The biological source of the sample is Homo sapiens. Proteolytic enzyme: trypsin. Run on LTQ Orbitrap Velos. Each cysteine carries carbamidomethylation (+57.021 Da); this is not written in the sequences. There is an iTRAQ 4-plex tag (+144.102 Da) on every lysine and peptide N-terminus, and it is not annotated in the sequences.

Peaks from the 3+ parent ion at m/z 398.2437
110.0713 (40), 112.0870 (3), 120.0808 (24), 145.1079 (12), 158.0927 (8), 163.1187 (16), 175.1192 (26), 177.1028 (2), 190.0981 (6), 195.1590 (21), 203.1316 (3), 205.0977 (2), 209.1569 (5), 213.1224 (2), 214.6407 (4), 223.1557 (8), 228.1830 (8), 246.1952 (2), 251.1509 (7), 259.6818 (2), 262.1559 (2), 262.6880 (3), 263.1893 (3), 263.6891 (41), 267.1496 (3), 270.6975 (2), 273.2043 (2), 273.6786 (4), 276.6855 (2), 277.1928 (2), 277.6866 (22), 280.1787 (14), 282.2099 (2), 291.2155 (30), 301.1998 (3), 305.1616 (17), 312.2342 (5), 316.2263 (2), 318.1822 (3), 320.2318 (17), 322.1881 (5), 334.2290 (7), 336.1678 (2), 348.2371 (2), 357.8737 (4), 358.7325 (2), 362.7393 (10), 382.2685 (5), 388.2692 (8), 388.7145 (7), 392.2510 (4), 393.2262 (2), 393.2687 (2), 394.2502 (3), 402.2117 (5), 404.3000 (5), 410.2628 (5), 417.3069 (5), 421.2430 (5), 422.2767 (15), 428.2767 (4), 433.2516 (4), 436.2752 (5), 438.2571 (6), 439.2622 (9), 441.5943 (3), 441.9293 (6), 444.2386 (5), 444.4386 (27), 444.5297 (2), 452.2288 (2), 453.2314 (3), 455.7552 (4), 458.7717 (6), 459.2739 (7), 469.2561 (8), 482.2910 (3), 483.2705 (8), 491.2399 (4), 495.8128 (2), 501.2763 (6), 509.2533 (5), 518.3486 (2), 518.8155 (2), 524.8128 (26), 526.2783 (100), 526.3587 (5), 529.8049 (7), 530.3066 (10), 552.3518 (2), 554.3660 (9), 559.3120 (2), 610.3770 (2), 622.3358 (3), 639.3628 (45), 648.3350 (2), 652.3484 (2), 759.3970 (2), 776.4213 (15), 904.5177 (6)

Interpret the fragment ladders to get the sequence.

A neutral mass of 1191.709 Da follows from the precursor at m/z 398.2437 with charge 3+.

Start at 19.018 (water plus a proton) and follow the y series from the C-terminus:
y1 175.1192: +156.1014 = R
y2 322.1881: +147.0689 = F
y3 469.2561: +147.0680 = F
y4 526.2783: +57.0222 = G
y5 639.3628: +113.0845 = L/I
y6 776.4213: +137.0585 = H
Spacing between the final y ion and MH+: 416.30 = K(+144.10) with the terminal +144.10

b ions in order from the N-terminus, measured from a proton (1.007):
b1 417.3069: +416.2996 = K(+144.10) with the terminal +144.10
b2 554.3660: +137.0591 = H

So the match is KHLGFFR, and its mass works out to 1191.712 Da. Caveat: nothing in these steps tells L from I.

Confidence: very high
Fragment ions: 110.0713 [Imm-H], 112.0870 [Imm-R-NH3], 120.0808 [Imm-F], 145.1079 [whole tag], 158.0927 [y1-NH3], 175.1192 [y1], 177.1028 [internal GF-CO], 205.0977 [internal GF], 209.1569 [b1 2+], 223.1557 [internal HL-CO], 251.1509 [internal HL], 277.6866 [b2 2+], 305.1616 [y2-NH3], 318.1822 [internal LGF], 322.1881 [y2], 334.2290 [b3 2+], 362.7393 [b4 2+], 388.7145 [y6 2+], 417.3069 [b1], 436.2752 [b5 2+], 452.2288 [y3-NH3], 469.2561 [y3], 509.2533 [y4-NH3], 526.2783 [y4], 554.3660 [b2], 622.3358 [y5-NH3], 639.3628 [y5], 759.3970 [y6-NH3], 776.4213 [y6]